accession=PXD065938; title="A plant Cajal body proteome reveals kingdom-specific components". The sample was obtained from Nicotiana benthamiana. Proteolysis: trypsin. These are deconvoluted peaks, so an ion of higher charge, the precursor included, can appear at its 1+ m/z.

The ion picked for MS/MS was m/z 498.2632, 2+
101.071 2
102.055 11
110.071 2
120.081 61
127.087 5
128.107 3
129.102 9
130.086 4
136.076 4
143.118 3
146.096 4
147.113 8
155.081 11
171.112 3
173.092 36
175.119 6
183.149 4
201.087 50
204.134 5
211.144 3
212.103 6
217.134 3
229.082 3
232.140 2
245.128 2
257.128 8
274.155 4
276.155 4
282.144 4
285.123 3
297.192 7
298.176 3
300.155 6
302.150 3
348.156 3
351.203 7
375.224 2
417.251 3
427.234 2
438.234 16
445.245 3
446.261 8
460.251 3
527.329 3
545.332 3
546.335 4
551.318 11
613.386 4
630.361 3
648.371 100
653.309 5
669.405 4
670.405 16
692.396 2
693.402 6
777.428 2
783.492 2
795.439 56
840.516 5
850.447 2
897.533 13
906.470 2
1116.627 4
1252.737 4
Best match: AEFPLSFGK - 99%
Molecular formula: C48H70N10O13 | Theoretical neutral mass: 994.5124 Da | Share of listed intensity explained: 68% | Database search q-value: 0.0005 | Precursor neutral mass: 994.512 Da | Residues whose order the peaks leave open: A1-E2
Annotated peaks: y_6+ 648.371, immonium F 120.081, y_7+ 795.439, b_2+ 201.087, a_2+ 173.092, y_4+ 438.234, y_5+ 551.318, immonium E 102.055, y_1-H2O+ 129.102, y_1+ 147.113, y_3+ 351.203, y_2+ 204.134, internal PL-CO 183.149, y_1-NH3+ 130.086, y_6-H2O+ 630.361, internal PL 211.144, internal FPLS 445.245, b_3+ 348.156, internal FP-CO 217.134, internal PLS 298.176, internal FP 245.128, y_7-H2O+ 777.428, y_8-H2O+ 906.470